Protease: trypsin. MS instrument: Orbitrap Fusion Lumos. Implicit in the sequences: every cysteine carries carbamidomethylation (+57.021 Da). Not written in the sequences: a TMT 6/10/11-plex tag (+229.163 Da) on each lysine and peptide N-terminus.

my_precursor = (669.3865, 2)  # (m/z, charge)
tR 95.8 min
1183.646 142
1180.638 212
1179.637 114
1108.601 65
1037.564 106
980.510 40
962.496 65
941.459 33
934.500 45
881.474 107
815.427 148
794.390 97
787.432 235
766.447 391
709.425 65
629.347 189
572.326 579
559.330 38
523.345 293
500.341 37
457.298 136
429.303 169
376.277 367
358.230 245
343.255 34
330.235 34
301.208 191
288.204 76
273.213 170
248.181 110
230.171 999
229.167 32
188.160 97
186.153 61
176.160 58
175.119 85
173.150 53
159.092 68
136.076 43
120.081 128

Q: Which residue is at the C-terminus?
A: K (lysine).

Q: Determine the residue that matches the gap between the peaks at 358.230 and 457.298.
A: The gap amounts to 99.068; the matching residue is valine (V) at residue mass 99.068.

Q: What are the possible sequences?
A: AGVDGWFK (99%)

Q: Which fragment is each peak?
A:
- tag ion, 230.17
- b4+, 572.33
- y4+, 766.45
- y1+, 376.28
- y2+, 523.35
- b2+, 358.23
- a6+, 787.43
- b1+, 301.21
- b5+, 629.35
- a1+, 273.21
- a3+, 429.30
- b6+, 815.43
- b3+, 457.30
- immonium F, 120.08
- y5+, 881.47
- y7+, 1037.56
- immonium W, 159.09
- b7+, 962.50
- y3+, 709.43
- a7+, 934.50
- a2+, 330.24

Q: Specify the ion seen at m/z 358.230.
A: m/z 358.230, ion b2+, the first 2 residues (AG), charge 1+.